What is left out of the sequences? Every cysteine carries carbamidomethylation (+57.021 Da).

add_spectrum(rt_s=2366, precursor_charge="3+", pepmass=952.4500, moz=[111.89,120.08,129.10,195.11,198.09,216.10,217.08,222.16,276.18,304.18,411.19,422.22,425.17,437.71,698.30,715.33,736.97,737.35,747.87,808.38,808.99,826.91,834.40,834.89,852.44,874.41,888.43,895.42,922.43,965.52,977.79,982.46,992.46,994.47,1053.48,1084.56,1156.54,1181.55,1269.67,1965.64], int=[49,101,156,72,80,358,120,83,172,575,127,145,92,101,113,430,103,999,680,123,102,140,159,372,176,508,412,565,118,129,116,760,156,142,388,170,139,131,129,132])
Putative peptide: RFPPPQELSQDSFGSQASSAPSMTSSK with an M+1 precursor
Posterior probability: 90%
Other candidates: none in contention
PTMs: none
Matched intensity: 51%
Protein match: AT-rich interactive domain-containing protein 1A (ARID1A, O14497)
Protein positions: 596-622
Organism: Homo sapiens
Stretches of unproven order: R1-F2, P3-E7, S9-S15, P21-M23, T24-K27
Marked peaks:
| m/z | ion |
|---|---|
| 737.35 | y7 |
| 982.46 | y10 |
| 304.18 | b2 |
| 895.42 | y9 |
| 1053.48 | y11 |
| 216.10 | int SQ |
| 852.44 | b7 |
| 276.18 | a2 |
| 129.10 | y1-H2O |
| 422.22 | y4 |
| 1181.55 | y12 |
| 965.52 | b8 |
| 808.38 | y8 |
| 120.08 | F immonium |
| 198.09 | int SQ-H2O |
| 195.11 | int PP |

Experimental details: Sample species: Homo sapiens. Acquired with HCD fragmentation.